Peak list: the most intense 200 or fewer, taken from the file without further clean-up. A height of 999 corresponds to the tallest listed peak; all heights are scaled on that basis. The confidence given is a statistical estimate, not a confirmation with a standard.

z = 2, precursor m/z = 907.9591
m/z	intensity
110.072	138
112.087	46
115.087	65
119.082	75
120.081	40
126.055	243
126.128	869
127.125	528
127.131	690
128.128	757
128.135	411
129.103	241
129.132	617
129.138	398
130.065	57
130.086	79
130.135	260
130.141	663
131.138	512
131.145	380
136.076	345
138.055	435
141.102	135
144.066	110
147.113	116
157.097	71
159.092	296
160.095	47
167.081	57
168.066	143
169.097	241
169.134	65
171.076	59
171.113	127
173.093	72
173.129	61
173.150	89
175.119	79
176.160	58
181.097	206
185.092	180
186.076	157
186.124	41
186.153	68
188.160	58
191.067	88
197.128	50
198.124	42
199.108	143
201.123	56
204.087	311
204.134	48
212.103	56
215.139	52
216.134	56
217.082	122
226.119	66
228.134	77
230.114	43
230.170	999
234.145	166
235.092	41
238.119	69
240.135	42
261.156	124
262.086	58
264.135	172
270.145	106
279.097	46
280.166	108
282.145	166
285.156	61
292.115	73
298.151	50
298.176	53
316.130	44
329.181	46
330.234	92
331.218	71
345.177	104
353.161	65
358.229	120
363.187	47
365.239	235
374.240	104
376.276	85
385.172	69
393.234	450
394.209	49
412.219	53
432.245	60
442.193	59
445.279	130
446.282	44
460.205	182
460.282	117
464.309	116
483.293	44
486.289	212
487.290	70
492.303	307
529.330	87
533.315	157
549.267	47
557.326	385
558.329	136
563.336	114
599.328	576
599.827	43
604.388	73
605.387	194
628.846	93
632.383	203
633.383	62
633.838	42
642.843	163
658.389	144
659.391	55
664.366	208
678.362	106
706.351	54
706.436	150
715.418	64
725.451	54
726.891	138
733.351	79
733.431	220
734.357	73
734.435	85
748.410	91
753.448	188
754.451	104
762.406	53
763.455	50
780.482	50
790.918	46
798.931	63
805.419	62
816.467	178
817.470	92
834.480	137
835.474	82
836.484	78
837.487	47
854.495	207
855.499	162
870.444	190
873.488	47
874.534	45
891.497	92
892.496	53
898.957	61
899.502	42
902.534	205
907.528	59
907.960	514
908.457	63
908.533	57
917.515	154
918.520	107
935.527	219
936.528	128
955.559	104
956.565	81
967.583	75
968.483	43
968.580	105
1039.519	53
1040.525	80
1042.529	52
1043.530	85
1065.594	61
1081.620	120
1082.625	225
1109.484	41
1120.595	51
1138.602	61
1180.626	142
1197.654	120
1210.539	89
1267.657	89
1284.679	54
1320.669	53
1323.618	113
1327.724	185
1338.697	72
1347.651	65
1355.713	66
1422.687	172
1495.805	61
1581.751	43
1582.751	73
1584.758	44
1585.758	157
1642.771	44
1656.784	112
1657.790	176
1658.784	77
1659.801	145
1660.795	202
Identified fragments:
  191.067 y2 +DG
  292.115 y3 +T
  460.205 y5 +PA
  1109.484 y11
  1210.539 y12 +T
  1323.618 y13 +L
  1422.687 y14 +V
  393.234 b1 +[TMT6plex]-Y
  492.303 b2 +V
  605.387 b3 +L
  706.436 b4 +T
  763.455 b5 +G
  1082.625 b7 +RY
  1197.654 b8 +D
  599.328 b8 2+
  1284.679 b9 +S
  642.843 b9 2+
  1355.713 b10 +A
  678.362 b10 2+
  726.891 b11 2+ +P
  762.406 b12 2+ +A
  870.444 b14 2+ +TD
  442.193 y5-H2O
  902.534 b6-NH3
  1065.594 b7-NH3
  1180.626 b8-NH3
  1267.657 b9-NH3
  633.838 b9-H2O 2+
  1338.697 b10-NH3
  365.239 a1
  464.309 a2
  1327.724 a10
  898.957 parent-H2O 2+
  907.960 parent 2+
  240.135 int(APA)
  270.145 int(PAT)
  385.172 int(PATD)
  112.087 immonium R-NH3
  136.076 immonium Y
  230.170 tag ion
  126.128 reporter ion
  127.125 reporter ion
  127.131 reporter ion
  128.128 reporter ion
  128.135 reporter ion
  129.132 reporter ion
  129.138 reporter ion
  130.135 reporter ion
  130.141 reporter ion
  131.138 reporter ion
  131.145 reporter ion
  599.827 b8 2+ isotope
  908.457 parent 2+ isotope
First choice: [TMT6plex]-YVLTGRYDSAPATDG - near certain
PTMs: a TMT 6/10/11-plex tag on the N-terminus
Chemical formula: C77[13C]4H124N19[15N]O27
Precursor mass error: -0.7 ppm
Share of listed intensity explained: 47%
Bond coverage: 13 of 14
Source protein: Streptavidin (P22629)
Taxon: Streptomyces avidinii
Neutral mass: 1813.904 Da
Termini: one end was not made by the enzyme
Order taken from the database: R6-Y7

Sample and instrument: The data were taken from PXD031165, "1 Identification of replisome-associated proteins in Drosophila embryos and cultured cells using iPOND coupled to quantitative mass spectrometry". Source organism: Drosophila melanogaster. iPOND (isolation of proteins on nascent DNA) coupled to TMT quantitative proteomics was used to identify replication fork-associated proteins in post-MZT Drosophila embryos and cultured S2 cells. EdU pulse-labelled samples were compared with thymidine chase controls across biological replicates multiplexed in one TMT experiment per system. Sample details: extract: iPOND streptavidin pull-down of EdU-labelled nascent chromatin; multiplexed conditions: EdU pulse and thymidine chase replicates. The proteins were cleaved with trypsin. The technique used to fragment the peptides was HCD.